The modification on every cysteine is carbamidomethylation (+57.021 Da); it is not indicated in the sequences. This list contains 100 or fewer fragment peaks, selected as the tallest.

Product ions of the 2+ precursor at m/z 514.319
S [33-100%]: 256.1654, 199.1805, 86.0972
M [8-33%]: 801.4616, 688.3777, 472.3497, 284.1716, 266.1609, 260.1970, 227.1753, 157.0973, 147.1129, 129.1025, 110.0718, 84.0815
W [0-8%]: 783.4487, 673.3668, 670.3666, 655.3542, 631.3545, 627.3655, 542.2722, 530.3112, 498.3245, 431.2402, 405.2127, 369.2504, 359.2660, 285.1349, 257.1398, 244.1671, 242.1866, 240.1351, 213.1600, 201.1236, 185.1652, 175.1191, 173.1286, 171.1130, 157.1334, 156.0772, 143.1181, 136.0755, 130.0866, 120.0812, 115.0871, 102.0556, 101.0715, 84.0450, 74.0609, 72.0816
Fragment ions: [(72.0816, "immonium V"), (74.0609, "immonium T"), (84.0815, "immonium K-NH3"), (86.0972, "immonium L/I"), (110.0718, "immonium H"), (120.0812, "immonium F"), (129.1025, "y1-H2O"), (130.0866, "y1-NH3"), (143.1181, "int. IG-CO"), (147.1129, "y1"), (171.1130, "int. IG"), (173.1286, "int. TV-CO"), (199.1805, "a2"), (201.1236, "int. TV"), (227.1753, "b2"), (257.1398, "int. FH-CO"), (266.1609, "y2-H2O"), (284.1716, "y2"), (285.1349, "int. FH"), (405.2127, "int. GTVF"), (431.2402, "y3"), (498.3245, "b5"), (530.3112, "y4"), (631.3545, "y5"), (670.3666, "y6-H2O"), (688.3777, "y6"), (783.4487, "y7-H2O"), (801.4616, "y7")]
Best match: ILIGTVFHK - 50%; alternatively LLIGTVFHK - 50%
Precursor neutral mass: 1026.623 Da

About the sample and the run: Species: Homo sapiens. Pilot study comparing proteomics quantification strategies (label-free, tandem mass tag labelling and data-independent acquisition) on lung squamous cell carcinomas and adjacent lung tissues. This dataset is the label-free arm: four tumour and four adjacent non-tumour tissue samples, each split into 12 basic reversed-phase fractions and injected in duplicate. The sample: material: lung tissue; clinical group: lung squamous cell carcinoma tumor; method: label-free LC-MS/MS, Q Exactive, basic reversed-phase fractionation; fraction: bRPLC fraction 06. The proteins were cleaved with trypsin. Fragmentation technique: HCD.